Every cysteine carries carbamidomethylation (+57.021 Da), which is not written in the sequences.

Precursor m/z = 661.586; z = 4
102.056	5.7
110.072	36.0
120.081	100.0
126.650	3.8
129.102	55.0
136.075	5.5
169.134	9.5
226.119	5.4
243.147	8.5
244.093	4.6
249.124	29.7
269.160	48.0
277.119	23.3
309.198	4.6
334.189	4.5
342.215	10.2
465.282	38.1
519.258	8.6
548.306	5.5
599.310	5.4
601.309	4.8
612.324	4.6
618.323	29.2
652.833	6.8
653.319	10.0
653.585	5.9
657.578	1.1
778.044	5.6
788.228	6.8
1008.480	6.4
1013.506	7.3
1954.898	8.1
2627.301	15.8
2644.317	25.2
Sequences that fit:
* FENKVPEKQKLFQEDNGM[Oxidation]PVHL (90%)
PTMs: oxidation on M18
Chemical formula: C118H183N31O36S
Bond coverage: 6 of 21
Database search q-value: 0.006
Stretches of unproven order: F1-E2, N3-K4, P6-G17, P19-V20, H21-L22
Assignments:
102.056	5.7 imm. E
110.072	36.0 imm. H
120.081	100.0 imm. F
126.650	3.8 n/a
129.102	55.0 n/a
136.075	5.5 n/a
169.134	9.5 n/a
226.119	5.4 n/a
243.147	8.5 internal-NK
244.093	4.6 internal-EN
249.124	29.7 a2
269.160	48.0 y2
277.119	23.3 b2
309.198	4.6 n/a
334.189	4.5 internal-PVH
342.215	10.2 internal-NKV
465.282	38.1 y4
519.258	8.6 b4
548.306	5.5 n/a
599.310	5.4 n/a
601.309	4.8 n/a
612.324	4.6 y5
618.323	29.2 b5
652.833	6.8 n/a
653.319	10.0 n/a
653.585	5.9 n/a
657.578	1.1 n/a
778.044	5.6 n/a
788.228	6.8 n/a
1008.480	6.4 n/a
1013.506	7.3 y17²⁺
1954.898	8.1 n/a
2627.301	15.8 n/a
2644.317	25.2 n/a

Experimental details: The biological material was derived from Mus musculus. Measurement was carried out with no protease digestion. Run on Q Exactive.